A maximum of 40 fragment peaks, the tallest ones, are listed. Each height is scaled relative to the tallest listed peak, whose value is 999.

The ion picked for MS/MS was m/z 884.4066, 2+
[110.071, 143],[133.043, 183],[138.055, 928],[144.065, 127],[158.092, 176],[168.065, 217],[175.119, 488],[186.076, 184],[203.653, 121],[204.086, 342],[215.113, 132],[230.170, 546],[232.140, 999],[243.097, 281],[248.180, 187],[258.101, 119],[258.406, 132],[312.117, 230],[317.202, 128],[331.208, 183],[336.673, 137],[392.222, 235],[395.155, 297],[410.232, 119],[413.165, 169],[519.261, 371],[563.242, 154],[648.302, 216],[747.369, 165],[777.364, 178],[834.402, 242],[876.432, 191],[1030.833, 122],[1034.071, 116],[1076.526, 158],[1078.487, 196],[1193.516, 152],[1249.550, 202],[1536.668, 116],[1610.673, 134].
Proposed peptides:
1. (tmt)-SSDEVSLEESEDGR: almost certain, 99%
Modified residues: a TMT 6/10/11-plex tag on the N-terminus
Chemical formula: C67[13C]4H115N18[15N]O33
Calculated mass: 1766.8009 Da
Mass error: -1.3 ppm
Matched intensity: 43%
Cleavages seen: 9 of 13
Source protein: FERM, ARHGEF and pleckstrin domain-containing protein 2 (Farp2, Q91VS8)
Organism: Mus musculus
Measured neutral mass: 1766.799 Da
Interpreted peaks: 158.09 (y(1)-NH3), 175.12 (y(1)), 215.11 (y(2)-NH3), 230.17 (whole tag), 232.14 (y(2)), 317.20 (b(1)), 519.26 (b(3)), 563.24 (y(5)), 648.30 (b(4)), 747.37 (b(5)), 834.40 (b(6)), 1076.53 (b(8)), 1249.55 (y(11)), 1536.67 (b(12))

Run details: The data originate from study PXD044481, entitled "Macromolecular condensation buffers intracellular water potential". Material from Mus musculus was analysed. Enzymatic digestion was performed using trypsin. Setup: Q Exactive, HCD.